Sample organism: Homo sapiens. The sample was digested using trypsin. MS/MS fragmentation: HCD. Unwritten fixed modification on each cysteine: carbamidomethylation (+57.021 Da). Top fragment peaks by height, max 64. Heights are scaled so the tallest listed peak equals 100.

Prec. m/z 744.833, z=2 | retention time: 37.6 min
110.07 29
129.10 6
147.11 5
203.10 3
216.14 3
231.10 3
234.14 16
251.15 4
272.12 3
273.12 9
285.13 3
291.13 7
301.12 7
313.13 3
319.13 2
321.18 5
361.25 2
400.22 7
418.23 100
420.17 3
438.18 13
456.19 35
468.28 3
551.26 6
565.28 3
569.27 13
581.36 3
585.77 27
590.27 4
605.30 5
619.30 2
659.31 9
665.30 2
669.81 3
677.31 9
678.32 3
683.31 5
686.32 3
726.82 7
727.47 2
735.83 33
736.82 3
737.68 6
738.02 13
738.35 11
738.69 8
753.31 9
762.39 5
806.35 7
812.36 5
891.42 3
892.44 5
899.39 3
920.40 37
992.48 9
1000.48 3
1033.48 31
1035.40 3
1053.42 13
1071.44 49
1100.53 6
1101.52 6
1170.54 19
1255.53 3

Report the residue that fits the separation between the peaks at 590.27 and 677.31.
The gap is 87.04, which matches serine (S), residue mass 87.03.

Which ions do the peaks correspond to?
[(147.11, "y1+ +K"), (234.14, "y2+ +S"), (321.18, "y3+ +S"), (418.23, "y4+ +P"), (590.27, "y6+ +GD"), (677.31, "y7+ +S"), (806.35, "y8+ +E"), (920.40, "y9+ +N"), (1033.48, "y10+ +L"), (1170.54, "y11+ +H"), (585.77, "y11++"), (659.31, "y12++ +F"), (319.13, "b2+ +(ac)-EF"), (456.19, "b3+ +H"), (569.27, "b4+ +L"), (683.31, "b5+ +N"), (812.36, "b6+ +E"), (899.39, "b7+ +S"), (1071.44, "b9+ +GD"), (1255.53, "b11+ +PS"), (129.10, "y1-H2O+"), (216.14, "y2-H2O+"), (400.22, "y4-H2O+"), (301.12, "b2-H2O+"), (438.18, "b3-H2O+"), (551.26, "b4-H2O+"), (665.30, "b5-H2O+"), (1053.42, "b9-H2O+"), (291.13, "a2+"), (735.83, "precursor-H2O++"), (251.15, "internal HL"), (272.12, "internal PSS"), (285.13, "internal FH"), (110.07, "H immonium")]

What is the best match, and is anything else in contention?
1) (ac)-EFHLNESGDPSSK: 99%

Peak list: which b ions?
b2, b3, b4, b5, b6, b7, b9 and b11.